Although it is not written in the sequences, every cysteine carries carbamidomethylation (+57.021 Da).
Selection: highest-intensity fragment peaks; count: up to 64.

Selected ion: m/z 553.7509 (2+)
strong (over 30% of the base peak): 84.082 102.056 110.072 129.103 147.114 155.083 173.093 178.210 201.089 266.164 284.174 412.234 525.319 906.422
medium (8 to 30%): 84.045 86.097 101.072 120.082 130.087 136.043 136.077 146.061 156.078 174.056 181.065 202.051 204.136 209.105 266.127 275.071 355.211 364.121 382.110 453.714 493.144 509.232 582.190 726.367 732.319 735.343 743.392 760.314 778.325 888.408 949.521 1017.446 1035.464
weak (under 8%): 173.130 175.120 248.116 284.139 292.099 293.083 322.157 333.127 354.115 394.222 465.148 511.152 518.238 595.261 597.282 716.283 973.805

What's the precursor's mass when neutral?
Taking the proton mass 1.00728 off the m/z and then multiplying by 2 gives 1105.487 Da.

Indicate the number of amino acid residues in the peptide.
10 residues.

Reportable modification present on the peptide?
Yes, modified as follows: phosphorylation on S6.

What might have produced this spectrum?
1. AHGDVS(+79.97)LAEK, 0.99

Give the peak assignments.
immonium E-H2O (84.045), immonium K-NH3 (84.082), immonium L/I (86.097), immonium E (102.056), immonium H (110.072), y1-H2O+ (129.103), y1-NH3+ (130.087), y1+ (147.114), b2+ (209.105), b3-H2O+ (248.116), b3+ (266.127), internal-DVS(+79.97) (382.110), y9-H2O++ (509.232), y9++ (518.238), y6+ (726.367), a7+ (732.319), y7-H3PO4+ (743.392), b7+ (760.314), y9-H2O+ (1017.446), y9+ (1035.464)

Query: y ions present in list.
y1, y6 and y9.